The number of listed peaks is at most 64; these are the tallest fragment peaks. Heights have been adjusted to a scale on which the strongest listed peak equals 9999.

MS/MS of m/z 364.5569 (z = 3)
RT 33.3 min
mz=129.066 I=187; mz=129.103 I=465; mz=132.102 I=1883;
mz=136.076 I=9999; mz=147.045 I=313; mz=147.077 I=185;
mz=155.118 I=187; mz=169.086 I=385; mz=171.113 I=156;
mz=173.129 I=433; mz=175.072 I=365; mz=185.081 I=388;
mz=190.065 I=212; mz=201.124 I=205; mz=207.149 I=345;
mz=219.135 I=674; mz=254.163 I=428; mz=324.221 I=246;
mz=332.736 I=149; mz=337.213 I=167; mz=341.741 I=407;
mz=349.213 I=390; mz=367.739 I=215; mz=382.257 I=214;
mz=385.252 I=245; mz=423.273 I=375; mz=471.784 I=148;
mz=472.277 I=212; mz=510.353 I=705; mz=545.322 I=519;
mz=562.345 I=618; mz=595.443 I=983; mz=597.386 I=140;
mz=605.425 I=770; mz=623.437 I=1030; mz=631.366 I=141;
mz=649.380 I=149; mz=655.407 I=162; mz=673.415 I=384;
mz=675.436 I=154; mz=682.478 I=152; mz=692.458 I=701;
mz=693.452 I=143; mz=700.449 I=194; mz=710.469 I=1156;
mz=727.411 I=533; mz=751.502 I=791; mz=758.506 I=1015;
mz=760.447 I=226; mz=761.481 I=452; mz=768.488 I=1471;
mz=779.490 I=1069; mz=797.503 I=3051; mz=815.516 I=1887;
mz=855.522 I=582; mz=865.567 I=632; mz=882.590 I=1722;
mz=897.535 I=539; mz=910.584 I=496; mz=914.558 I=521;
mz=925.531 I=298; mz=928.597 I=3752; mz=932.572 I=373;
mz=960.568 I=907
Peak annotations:
ion	m/z
y1+	132.102
immonium Y	136.076
internal SS-CO	147.077
internal SS	175.072
y2-H2O+	201.124
y2+	219.135
internal PR	254.163
b5++	337.213
internal PRK	382.257
b8-H2O++	471.784
b8-NH3++	472.277
internal PRKK	510.353
b4+	545.322
internal PRKKI	623.437
b5-H2O+	655.407
b5+	673.415
y6+	675.436
internal PRKKIS	710.469
b6-H2O+	768.488
b7-H2O+	855.522
y8-H2O+	910.584
y8+	928.597
a8+	932.572
b8+	960.568
Candidate: YPRKKISSL (prob. 99%)
Calculated mass: 1090.6499 Da
Mass error: -0.9 ppm
Observed mass: 1090.649 Da
Order not shown by the fragments: P2-R3, I6-S7

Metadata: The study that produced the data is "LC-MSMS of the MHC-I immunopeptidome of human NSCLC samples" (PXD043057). Species sampled: Homo sapiens. The sample: material: lung tumor tissue; clinical group: non-small cell lung carcinoma; extract: MHC class I immunoprecipitation (W6/32), eluted peptides. There was no protease digestion in this experiment. Acquisition instrument: orbitrap.